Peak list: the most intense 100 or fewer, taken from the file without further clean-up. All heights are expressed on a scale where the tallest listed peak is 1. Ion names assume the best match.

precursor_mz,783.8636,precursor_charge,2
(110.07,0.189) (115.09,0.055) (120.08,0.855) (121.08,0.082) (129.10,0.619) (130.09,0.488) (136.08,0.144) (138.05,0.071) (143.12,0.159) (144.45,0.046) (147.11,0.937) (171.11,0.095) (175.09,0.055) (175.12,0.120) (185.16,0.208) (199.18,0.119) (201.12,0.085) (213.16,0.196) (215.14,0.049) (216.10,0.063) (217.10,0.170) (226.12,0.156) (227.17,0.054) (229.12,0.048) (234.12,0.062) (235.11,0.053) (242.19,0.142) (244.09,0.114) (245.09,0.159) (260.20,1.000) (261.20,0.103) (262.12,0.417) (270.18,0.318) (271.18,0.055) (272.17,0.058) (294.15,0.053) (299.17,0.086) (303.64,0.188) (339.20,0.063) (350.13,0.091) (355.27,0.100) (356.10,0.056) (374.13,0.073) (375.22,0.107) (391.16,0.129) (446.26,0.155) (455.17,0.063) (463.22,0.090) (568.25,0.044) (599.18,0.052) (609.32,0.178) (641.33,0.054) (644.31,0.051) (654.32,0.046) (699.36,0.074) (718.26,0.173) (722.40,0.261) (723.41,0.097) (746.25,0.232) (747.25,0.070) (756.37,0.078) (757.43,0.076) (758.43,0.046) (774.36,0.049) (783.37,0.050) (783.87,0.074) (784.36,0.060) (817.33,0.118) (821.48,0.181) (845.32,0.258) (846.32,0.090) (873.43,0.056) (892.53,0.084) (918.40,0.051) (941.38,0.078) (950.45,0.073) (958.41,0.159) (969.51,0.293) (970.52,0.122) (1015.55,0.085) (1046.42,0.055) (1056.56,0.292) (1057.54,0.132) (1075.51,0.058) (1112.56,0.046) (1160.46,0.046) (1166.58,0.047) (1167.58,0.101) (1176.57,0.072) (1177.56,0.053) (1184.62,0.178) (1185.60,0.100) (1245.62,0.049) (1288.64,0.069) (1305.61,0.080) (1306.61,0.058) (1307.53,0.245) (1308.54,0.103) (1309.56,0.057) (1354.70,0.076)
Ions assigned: nothing assigned
Peptide candidates: no reliable match
Observed mass: 1565.713 Da

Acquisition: The study covers Caenorhabditis elegans and Homo sapiens. Digested with trypsin. Fragmentation: HCD; instrument: Q Exactive HF.